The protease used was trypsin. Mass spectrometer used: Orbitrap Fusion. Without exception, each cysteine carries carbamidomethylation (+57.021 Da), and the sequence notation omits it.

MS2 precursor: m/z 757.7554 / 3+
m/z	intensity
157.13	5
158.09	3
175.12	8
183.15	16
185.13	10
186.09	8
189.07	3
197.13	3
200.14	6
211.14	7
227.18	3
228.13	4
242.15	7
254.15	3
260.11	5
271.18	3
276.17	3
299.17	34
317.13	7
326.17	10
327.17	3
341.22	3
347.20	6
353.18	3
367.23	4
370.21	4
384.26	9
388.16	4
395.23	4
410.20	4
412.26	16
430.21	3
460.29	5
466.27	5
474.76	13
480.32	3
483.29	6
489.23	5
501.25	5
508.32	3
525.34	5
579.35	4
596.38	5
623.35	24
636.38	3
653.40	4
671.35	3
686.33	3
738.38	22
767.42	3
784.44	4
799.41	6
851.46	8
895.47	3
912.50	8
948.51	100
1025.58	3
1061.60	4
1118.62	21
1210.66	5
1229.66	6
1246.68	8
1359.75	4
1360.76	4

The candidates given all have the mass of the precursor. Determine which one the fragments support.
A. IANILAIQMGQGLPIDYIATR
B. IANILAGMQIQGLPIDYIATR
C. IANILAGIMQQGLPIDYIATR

The answer is B. Matched fragment ions of the b and y series: 19 for A, 23 for B and 20 for C.

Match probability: 99%
What each peak is:
| m/z | ion |
|---|---|
| 157.13 | a2 |
| 158.09 | y1-NH3 |
| 175.12 | y1 |
| 183.15 | LP-CO internal |
| 185.13 | b2 |
| 186.09 | AN internal |
| 189.07 | GM internal |
| 200.14 | NI-CO internal |
| 211.14 | LP internal |
| 227.18 | IL internal |
| 228.13 | NI internal |
| 242.15 | QI internal |
| 260.11 | MQ internal |
| 271.18 | a3 |
| 276.17 | y2 |
| 299.17 | b3 |
| 317.13 | GMQ internal |
| 326.17 | PID internal |
| 341.22 | NIL internal |
| 347.20 | y3 |
| 370.21 | QIQ internal |
| 384.26 | a4 |
| 388.16 | AGMQ internal |
| 395.23 | b4-NH3 |
| 412.26 | b4 |
| 430.21 | GMQI internal |
| 460.29 | y4 |
| 474.76 | y8++ |
| 489.23 | PIDY internal |
| 501.25 | MQIQ internal |
| 508.32 | b5-NH3 |
| 525.34 | b5 |
| 579.35 | b6-NH3 |
| 596.38 | b6 |
| 623.35 | y5 |
| 636.38 | b7-NH3 |
| 653.40 | b7 |
| 738.38 | y6 |
| 767.42 | b8-NH3 |
| 784.44 | b8 |
| 851.46 | y7 |
| 895.47 | b9-NH3 |
| 912.50 | b9 |
| 948.51 | y8 |
| 1025.58 | b10 |
| 1061.60 | y9 |
| 1118.62 | y10 |
| 1210.66 | b12 |
| 1229.66 | y11-NH3 |
| 1246.68 | y11 |
| 1359.75 | y12 |
| 1360.76 | y12 M+1 |